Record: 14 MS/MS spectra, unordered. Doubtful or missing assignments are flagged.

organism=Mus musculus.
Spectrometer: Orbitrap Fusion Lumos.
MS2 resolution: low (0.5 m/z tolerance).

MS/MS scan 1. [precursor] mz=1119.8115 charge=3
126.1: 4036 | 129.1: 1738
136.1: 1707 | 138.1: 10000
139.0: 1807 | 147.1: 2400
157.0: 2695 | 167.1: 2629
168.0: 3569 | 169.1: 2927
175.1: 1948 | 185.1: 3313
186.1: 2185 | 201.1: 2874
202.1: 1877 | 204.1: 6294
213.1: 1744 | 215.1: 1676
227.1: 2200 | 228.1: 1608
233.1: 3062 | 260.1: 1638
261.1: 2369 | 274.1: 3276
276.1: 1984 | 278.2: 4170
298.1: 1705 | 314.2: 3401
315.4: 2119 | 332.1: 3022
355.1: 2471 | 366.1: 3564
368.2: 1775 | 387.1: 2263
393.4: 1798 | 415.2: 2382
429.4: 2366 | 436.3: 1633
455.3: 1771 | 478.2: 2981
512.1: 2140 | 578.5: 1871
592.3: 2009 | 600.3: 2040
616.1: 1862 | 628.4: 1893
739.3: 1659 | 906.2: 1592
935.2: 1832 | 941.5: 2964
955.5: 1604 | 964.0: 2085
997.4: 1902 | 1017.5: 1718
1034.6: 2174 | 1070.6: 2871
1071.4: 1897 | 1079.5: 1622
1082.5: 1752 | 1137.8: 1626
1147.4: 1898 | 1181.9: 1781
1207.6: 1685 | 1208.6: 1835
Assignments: -
Leading candidate: unknown

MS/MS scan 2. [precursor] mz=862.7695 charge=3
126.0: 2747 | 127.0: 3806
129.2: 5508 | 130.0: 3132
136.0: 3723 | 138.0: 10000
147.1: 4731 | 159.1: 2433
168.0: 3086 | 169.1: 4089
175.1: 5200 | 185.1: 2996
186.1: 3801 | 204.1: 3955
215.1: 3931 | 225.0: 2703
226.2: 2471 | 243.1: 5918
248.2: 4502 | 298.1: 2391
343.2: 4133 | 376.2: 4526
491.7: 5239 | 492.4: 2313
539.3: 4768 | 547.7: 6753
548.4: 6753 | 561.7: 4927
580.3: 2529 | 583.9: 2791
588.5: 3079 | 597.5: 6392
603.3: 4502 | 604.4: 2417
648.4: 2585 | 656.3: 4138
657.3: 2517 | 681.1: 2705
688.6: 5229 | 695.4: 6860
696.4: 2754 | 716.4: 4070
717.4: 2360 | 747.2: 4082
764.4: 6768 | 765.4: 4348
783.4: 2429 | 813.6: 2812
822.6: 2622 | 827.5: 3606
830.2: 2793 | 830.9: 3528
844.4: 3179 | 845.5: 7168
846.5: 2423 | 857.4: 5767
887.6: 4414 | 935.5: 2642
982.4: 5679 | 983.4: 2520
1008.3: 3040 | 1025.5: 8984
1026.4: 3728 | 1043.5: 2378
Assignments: 147.1 y1; 248.2 y2; 376.2 y4; 603.3 y7; 716.4 y8; 845.5 y9; 982.4 y10; 648.4 y13 2+; 343.2 b3; 656.3 b6; 857.4 b8; 681.1 b19 3+; 169.1 b2-H2O; 1025.5 b10-H3PO4; 561.7 b11-H3PO4 2+; 597.5 b12-H3PO4 2+; 822.6 b16-H3PO4 2+; 159.1 a2; 830.2 precursor-H3PO4 3+; 717.4 y8 13C; 846.5 y9 13C; 983.4 y10 13C; 1026.4 b10-H3PO4 13C
Leading candidate: SVRPTDSNVS[+79.9663]PAISIHEIGAVGATK
Reliability: 0.85
Other possibilities: SVRPTDSNVSPAIS[+79.9663]IHEIGAVGATK, 0.10

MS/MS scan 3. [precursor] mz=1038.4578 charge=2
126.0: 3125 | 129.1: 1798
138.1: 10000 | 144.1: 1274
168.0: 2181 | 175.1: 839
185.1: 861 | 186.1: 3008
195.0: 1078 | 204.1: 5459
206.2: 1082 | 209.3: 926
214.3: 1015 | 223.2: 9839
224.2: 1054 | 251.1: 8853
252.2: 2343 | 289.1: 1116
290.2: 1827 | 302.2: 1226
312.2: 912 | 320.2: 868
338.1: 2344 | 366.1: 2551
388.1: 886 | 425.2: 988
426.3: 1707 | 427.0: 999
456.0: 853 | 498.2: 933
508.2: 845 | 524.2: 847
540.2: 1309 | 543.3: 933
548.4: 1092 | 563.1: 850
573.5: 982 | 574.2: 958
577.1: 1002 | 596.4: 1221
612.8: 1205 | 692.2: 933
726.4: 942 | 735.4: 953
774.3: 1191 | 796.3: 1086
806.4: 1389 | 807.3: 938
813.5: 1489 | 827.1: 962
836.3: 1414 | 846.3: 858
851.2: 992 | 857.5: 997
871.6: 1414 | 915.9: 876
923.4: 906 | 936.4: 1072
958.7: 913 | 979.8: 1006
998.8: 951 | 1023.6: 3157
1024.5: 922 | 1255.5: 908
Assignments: -
Leading candidate: no peptide assigned

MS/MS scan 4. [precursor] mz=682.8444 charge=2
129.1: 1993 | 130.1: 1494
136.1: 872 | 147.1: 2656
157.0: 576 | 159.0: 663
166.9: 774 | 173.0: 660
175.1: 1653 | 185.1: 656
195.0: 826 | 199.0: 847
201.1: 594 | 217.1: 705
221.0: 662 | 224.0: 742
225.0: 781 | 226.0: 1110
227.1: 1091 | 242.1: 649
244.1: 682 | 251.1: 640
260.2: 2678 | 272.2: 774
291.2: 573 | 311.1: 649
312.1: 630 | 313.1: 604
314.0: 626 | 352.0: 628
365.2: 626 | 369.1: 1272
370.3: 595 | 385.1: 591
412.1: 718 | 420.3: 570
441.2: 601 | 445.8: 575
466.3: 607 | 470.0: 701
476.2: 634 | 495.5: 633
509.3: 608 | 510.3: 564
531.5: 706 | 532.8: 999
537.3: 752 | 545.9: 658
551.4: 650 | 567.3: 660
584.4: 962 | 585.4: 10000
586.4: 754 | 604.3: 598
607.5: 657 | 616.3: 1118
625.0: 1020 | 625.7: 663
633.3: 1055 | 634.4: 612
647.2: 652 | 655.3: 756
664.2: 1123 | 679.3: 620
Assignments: 147.1 y1; 260.2 y2; 585.4 y5; 159.0 b2; 129.1 y1-H2O; 567.3 y5-H2O; 586.4 y5 13C
Leading candidate: AST[+79.9663]SPQKPLDLK
Reliability: 0.65
Other possibilities: ASTS[+79.9663]PQKPLDLK, 0.25; AS[+79.9663]TSPQKPLDLK, 0.10

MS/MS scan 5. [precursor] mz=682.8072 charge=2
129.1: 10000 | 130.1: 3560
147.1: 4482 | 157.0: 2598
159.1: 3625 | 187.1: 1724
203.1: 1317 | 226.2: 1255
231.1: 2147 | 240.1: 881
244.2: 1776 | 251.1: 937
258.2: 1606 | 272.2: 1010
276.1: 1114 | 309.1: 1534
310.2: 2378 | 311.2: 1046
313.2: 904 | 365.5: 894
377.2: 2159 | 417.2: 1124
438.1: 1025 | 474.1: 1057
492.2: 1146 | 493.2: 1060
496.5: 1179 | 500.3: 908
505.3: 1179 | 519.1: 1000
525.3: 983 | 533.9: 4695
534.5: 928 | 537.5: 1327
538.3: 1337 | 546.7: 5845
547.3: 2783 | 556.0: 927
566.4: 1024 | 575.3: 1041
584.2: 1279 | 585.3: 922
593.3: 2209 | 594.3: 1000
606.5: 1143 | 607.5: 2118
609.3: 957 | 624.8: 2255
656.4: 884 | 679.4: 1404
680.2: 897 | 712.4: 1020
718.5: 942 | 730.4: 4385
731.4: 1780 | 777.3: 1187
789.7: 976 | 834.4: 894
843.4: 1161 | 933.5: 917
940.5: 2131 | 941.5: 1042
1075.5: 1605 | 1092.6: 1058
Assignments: 147.1 y1; 276.1 y2; 377.2 y3; 492.2 y4; 593.3 y5; 730.4 y6; 843.4 y7; 940.5 y8; 157.0 b2; 258.2 y2-H2O; 575.3 y5-H2O; 240.1 b3-H3PO4; 129.1 a2; 310.2 a3; 594.3 y5 13C; 731.4 y6 13C; 941.5 y8 13C
Leading candidate: GVT[+79.9663]SPLHTDTEK
Reliability: 0.90
Other possibilities: GVTS[+79.9663]PLHTDTEK, 0.10

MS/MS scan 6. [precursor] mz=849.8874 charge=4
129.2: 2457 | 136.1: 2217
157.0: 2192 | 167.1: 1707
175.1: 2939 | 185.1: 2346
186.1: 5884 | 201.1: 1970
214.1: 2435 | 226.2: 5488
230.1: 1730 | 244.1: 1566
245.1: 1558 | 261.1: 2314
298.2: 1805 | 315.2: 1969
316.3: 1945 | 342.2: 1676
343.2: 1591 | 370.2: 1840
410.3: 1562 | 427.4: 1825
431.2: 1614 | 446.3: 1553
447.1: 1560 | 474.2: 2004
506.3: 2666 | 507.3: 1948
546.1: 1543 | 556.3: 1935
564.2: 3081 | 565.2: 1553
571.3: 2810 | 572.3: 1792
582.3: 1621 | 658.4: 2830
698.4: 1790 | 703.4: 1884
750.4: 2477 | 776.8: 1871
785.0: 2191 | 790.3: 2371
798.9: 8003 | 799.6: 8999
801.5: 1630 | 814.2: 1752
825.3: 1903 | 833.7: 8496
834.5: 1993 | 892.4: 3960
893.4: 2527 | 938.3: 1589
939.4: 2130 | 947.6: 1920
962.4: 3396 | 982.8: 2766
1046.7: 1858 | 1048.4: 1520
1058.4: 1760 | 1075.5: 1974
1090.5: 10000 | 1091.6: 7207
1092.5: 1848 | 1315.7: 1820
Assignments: -
Leading candidate: none found

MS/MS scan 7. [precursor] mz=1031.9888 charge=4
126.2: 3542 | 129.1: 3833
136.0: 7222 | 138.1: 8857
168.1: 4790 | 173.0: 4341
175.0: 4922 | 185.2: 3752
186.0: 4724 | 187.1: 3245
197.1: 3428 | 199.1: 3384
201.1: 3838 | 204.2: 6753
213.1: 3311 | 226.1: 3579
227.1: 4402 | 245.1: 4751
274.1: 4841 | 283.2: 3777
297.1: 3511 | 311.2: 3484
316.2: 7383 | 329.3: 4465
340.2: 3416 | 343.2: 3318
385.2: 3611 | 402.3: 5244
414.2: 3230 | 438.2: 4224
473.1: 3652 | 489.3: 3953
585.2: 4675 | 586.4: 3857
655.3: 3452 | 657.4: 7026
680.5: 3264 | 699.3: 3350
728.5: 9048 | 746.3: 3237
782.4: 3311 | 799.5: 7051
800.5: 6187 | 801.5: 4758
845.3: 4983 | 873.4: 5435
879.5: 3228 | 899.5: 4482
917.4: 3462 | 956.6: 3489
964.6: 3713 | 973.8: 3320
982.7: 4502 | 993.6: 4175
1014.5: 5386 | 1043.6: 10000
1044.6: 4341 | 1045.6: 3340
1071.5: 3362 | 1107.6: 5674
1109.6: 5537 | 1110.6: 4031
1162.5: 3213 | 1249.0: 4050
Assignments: -
Leading candidate: no confident match

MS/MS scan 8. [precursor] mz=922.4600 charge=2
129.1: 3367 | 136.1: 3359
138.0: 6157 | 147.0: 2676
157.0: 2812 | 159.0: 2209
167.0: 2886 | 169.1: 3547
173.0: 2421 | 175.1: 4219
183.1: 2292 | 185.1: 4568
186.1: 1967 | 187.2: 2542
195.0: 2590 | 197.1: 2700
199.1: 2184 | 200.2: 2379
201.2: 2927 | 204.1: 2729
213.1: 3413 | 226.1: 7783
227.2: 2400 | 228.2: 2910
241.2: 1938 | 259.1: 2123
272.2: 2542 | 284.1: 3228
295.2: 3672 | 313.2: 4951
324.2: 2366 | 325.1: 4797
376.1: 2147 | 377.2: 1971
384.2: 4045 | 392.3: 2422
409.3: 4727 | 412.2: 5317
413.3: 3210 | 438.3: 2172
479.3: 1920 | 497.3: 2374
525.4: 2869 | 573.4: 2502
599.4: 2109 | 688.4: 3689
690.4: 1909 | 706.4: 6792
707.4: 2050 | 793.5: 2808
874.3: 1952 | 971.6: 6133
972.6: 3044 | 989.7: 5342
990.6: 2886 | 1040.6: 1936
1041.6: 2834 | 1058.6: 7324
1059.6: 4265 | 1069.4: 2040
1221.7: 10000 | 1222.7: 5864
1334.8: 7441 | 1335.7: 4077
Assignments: 175.1 y1; 409.3 y3; 706.4 y6; 793.5 y7; 989.7 y9; 185.1 b2; 313.2 b3; 412.2 b4; 525.4 b5; 688.4 b6; 392.3 y3-NH3; 479.3 y4-NH3; 1058.6 y10-H3PO4; 1221.7 y11-H3PO4; 1334.8 y12-H3PO4; 167.0 b2-H2O; 295.2 b3-H2O; 1040.6 b10-H3PO4; 157.0 a2; 497.3 a5; 136.1 imm Y; 707.4 y6 13C; 990.6 y9 13C; 1059.6 y10-H3PO4 13C; 1222.7 y11-H3PO4 13C; 1335.7 y12-H3PO4 13C
Leading candidate: SPQVLYS[+79.9663]PVSPLSPHR
Reliability: 0.95

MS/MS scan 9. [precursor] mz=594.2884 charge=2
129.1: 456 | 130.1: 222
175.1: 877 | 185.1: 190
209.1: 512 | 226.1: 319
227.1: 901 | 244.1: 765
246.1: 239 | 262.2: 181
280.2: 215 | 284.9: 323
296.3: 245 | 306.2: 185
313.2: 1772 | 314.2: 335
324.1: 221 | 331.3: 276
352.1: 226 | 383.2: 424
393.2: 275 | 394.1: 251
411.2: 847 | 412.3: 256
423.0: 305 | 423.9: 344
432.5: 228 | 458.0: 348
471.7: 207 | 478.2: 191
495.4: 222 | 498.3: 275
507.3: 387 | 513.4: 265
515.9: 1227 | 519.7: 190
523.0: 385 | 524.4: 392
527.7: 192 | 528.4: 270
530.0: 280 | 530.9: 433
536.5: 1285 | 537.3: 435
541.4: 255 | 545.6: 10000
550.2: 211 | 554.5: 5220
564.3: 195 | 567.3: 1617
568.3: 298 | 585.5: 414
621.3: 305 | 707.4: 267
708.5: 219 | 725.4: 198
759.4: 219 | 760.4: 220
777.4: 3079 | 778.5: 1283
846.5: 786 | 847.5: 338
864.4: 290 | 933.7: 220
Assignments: -
Leading candidate: unidentified

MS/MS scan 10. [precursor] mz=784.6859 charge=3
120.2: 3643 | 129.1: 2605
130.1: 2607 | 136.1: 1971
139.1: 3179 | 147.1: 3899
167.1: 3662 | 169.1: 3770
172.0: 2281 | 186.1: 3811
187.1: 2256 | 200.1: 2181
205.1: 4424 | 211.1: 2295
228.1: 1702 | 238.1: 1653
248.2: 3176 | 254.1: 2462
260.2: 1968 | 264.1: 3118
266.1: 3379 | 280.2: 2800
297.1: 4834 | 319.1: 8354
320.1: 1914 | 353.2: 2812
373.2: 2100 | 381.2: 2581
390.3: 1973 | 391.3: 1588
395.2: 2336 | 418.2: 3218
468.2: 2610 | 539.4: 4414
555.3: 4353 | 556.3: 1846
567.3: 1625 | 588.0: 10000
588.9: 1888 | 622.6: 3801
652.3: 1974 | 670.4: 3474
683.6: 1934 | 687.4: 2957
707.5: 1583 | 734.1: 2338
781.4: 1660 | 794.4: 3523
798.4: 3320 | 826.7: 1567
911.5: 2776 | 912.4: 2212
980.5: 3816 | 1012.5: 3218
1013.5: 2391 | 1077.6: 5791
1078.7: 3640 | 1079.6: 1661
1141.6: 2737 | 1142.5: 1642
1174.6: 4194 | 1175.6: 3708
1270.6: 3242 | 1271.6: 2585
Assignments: -
Leading candidate: none found

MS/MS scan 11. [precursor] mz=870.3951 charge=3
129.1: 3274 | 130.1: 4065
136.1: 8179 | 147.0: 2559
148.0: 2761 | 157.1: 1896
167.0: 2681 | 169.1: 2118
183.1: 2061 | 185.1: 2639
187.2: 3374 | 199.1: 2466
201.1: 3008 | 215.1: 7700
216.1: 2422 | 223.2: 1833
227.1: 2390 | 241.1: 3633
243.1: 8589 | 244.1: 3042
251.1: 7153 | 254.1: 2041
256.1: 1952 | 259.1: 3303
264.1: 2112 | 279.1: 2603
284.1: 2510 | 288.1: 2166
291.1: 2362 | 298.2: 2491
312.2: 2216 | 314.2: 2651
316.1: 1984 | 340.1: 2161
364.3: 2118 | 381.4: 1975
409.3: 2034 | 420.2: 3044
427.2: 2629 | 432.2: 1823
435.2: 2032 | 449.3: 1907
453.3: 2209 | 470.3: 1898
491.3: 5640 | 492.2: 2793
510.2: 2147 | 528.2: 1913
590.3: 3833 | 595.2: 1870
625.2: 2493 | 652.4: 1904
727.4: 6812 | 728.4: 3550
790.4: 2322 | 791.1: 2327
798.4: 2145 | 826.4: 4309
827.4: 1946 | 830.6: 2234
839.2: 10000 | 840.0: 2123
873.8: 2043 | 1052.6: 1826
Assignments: -
Leading candidate: not identified

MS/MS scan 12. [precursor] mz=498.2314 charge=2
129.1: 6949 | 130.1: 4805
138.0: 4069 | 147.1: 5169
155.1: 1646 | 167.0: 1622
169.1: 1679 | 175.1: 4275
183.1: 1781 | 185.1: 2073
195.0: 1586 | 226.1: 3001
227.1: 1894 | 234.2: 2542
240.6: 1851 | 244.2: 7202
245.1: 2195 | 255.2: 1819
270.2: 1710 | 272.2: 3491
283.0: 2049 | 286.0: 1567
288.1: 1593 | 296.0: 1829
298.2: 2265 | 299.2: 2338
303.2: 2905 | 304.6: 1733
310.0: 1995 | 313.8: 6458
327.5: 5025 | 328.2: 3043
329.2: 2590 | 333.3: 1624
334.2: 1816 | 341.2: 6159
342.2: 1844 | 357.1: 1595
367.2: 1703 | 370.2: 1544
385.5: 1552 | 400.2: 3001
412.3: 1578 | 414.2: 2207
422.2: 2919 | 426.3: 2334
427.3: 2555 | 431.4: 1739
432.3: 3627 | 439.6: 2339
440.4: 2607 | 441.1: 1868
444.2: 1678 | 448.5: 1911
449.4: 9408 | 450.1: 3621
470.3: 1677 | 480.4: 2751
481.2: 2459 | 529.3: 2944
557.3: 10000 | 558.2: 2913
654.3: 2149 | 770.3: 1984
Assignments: 147.1 y1; 244.2 y2; 770.3 y7; 226.1 b2; 283.0 b3; 129.1 y1-H2O; 400.2 y4-H3PO4; 654.3 b7-H3PO4; 255.2 a3; 449.4 precursor-H3PO4 2+
Leading candidate: KPGNTSS[+79.9663]PK
Reliability: 0.50
Other possibilities: KPGNT[+79.9663]SSPK, 0.30; KPGNTS[+79.9663]SPK, 0.15

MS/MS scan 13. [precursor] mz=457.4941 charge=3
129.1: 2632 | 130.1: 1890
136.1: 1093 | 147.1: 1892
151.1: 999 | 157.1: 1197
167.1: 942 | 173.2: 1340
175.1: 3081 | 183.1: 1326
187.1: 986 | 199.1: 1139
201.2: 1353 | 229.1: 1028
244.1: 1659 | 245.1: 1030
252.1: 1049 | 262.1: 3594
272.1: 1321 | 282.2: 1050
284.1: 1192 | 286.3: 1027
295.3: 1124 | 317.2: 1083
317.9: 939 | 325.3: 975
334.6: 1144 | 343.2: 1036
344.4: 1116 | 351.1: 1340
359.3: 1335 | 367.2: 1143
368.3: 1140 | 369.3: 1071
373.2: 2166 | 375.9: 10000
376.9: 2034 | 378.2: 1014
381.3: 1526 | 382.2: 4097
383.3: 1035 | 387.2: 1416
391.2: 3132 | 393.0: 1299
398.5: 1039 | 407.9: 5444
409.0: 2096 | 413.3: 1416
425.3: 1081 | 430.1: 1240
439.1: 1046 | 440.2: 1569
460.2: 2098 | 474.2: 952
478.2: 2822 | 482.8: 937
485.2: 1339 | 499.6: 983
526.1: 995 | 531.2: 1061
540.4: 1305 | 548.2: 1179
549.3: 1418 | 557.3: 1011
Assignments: 147.1 y1; 557.3 y9 2+
Leading candidate: QES[+79.9663]SCSS[+79.9663]QNIK
Reliability: 0.35
Other possibilities: QES[+79.9663]SCS[+79.9663]SQNIK, 0.15; QESS[+79.9663]CSS[+79.9663]QNIK, 0.15; QES[+79.9663]S[+79.9663]CSSQNIK, 0.10

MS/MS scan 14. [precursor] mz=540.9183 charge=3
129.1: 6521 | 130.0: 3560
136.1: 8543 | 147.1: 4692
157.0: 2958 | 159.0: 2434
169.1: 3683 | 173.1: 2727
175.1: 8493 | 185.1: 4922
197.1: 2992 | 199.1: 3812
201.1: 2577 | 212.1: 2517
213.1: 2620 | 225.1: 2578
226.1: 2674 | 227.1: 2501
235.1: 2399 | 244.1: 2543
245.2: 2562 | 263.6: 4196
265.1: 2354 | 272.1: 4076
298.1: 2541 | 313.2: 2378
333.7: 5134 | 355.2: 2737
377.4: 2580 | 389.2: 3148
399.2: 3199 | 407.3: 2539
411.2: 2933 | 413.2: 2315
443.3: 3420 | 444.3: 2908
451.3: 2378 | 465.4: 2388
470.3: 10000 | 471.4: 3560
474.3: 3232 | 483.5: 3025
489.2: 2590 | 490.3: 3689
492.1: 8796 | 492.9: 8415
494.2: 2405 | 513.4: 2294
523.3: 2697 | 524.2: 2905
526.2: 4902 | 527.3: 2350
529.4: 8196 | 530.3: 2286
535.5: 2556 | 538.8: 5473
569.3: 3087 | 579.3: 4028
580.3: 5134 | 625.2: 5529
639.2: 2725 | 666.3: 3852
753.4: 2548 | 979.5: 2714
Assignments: 175.1 y1; 399.2 y3; 470.3 y4; 569.3 y5; 666.3 y6; 753.4 y7; 377.4 y7 2+; 979.5 y9; 490.3 y9 2+; 538.8 y10 2+; 474.3 y12 3+; 201.1 b2; 173.1 a2; 157.0 y1-H2O or y2 2+; 136.1 imm Y; 471.4 y4 13C
Leading candidate: ISYT[+79.9663]PPESPVASHR
Reliability: 0.85
Other possibilities: ISY[+79.9663]TPPESPVASHR, 0.10